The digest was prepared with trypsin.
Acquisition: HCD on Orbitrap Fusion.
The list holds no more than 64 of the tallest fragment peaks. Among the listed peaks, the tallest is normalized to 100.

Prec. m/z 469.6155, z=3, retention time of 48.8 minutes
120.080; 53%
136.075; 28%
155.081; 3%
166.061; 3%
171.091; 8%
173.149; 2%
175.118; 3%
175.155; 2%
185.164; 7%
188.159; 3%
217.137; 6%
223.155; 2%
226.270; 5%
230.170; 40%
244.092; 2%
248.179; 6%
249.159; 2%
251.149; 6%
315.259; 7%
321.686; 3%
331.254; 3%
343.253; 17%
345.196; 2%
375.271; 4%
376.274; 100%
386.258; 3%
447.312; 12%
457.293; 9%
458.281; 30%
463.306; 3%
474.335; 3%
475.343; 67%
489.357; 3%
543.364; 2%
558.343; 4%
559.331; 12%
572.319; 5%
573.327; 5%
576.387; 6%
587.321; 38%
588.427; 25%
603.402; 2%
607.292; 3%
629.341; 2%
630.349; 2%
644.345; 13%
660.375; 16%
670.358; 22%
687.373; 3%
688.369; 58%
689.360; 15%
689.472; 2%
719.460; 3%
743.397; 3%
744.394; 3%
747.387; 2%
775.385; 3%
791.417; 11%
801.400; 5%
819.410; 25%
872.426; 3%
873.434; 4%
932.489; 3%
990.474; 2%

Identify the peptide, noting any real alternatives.
[TMT6plex]-LDETMLVK[TMT6plex]
Match confidence: near certain
Could also be: n/a

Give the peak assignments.
230.170 tag ion; 315.259 a1; 343.253 b1; 376.274 y1; 458.281 b2; 475.343 y2; 559.331 a3; 587.321 b3; 588.427 y3; 660.375 a4; 670.358 b4-H2O; 688.369 b4; 719.460 y4; 791.417 a5; 801.400 b5-H2O; 819.410 b5; 932.489 b6

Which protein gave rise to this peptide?
Neurofibromin (NF1, P21359), residues 104 to 111.

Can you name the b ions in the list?
b1, b2, b3, b4, b5 and b6.

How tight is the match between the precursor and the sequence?
The theoretical value, m/z 469.6158, yields a relative error of -0.7 ppm.